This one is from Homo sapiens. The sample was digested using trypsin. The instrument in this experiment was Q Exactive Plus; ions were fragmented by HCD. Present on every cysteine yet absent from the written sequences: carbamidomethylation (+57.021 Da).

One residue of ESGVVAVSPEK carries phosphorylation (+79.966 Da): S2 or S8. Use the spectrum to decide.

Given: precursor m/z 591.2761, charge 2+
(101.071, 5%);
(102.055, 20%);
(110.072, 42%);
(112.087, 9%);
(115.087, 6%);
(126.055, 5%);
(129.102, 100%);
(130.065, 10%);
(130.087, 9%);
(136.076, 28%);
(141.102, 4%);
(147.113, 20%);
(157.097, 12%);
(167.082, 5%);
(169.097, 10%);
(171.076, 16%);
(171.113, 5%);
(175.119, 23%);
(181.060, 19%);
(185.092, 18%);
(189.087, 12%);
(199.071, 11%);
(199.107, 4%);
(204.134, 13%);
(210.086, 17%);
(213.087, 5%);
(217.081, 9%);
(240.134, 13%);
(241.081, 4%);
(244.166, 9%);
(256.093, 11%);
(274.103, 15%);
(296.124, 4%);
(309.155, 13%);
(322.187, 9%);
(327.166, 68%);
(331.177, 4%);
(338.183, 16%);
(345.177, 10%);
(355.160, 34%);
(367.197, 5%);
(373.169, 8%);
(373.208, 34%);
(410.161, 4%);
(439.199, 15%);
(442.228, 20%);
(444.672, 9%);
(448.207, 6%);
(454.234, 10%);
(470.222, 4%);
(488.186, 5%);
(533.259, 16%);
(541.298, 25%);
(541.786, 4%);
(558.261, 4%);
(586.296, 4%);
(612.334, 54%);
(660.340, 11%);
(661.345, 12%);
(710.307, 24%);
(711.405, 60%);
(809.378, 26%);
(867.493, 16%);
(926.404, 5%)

The site of modification is S8; the peptide is ESGVVAVS(ph)PEK. The assignment to S8 agrees with b3 at 274.103, y6 at 710.307 and y7 at 809.378, while the assignment to S2 does not.

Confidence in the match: very strong, 99%
Peak labels: 147.113 [y1], 373.208 [y3], 710.307 [y6], 809.378 [y7], 217.081 [b2], 274.103 [b3], 373.169 [b4], 129.102 [y1-H2O], 130.087 [y1-NH3], 442.228 [y4-H3PO4], 541.298 [y5-H3PO4], 612.334 [y6-H3PO4], 711.405 [y7-H3PO4], 867.493 [y9-H3PO4], 199.071 [b2-H2O], 256.093 [b3-H2O], 355.160 [b4-H2O], 454.234 [b5-H2O], 102.055 [a1], 189.087 [a2], 345.177 [a4], 157.097 [internal GV], 171.113 [internal VA]